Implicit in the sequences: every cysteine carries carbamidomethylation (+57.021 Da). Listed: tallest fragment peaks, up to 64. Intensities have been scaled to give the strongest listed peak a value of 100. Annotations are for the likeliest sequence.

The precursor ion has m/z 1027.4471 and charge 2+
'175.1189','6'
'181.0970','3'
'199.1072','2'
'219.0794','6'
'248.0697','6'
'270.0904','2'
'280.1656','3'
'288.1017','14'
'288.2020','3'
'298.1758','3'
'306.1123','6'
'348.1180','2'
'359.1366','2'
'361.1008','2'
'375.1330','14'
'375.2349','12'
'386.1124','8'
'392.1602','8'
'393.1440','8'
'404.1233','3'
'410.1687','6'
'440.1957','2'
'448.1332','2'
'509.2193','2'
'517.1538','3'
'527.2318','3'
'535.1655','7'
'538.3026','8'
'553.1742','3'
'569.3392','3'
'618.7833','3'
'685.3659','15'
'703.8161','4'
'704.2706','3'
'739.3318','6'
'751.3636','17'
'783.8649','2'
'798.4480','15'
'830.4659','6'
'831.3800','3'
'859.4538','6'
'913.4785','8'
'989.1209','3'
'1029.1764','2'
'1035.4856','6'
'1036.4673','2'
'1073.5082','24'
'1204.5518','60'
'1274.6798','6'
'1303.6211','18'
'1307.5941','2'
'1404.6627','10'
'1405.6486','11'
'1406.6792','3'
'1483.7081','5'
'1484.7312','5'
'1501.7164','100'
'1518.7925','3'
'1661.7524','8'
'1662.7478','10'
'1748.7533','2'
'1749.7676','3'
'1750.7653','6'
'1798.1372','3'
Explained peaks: 175.1189 (y1) | 288.2020 (y2) | 375.2349 (y3) | 538.3026 (y4) | 685.3659 (y5) | 798.4480 (y6) | 913.4785 (y7) | 1073.5082 (y8) | 1204.5518 (y9) | 1303.6211 (y10) | 1404.6627 (y11) | 1501.7164 (y12) | 751.3636 (y12^2) | 1661.7524 (y13) | 831.3800 (y13^2) | 306.1123 (b3) | 393.1440 (b4) | 553.1742 (b5) | 1483.7081 (y12-18) | 288.1017 (b3-18) | 375.1330 (b4-18) | 535.1655 (b5-18) | 181.0970 (int PT-18) | 199.1072 (int PT) | 219.0794 (int SM) | 248.0697 (int SC) | 280.1656 (int PTV-18) | 298.1758 (int PTV) | 359.1366 (int CPT) | 704.2706 (int PTVMCD) | 1662.7478 (y13 13C)
Match: SSMSCPTVMCDIFYSLR (99%)
Calculated monoisotopic mass: 2052.8777 Da | Matched intensity: 75% | Bonds covered: 14 of 16 | Species: Homo sapiens | Order not shown by the fragments: S1-M3

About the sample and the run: Source species: Homo sapiens. Experimental condition: material: peripheral blood mononuclear cell nuclear extract; treatment: none (nuclear proteome); extract: nuclear extract, FASP digest; method: label-free, SAX fractionation; fraction: SAX pH 4. Enzyme: trypsin. Fragmentation method: HCD.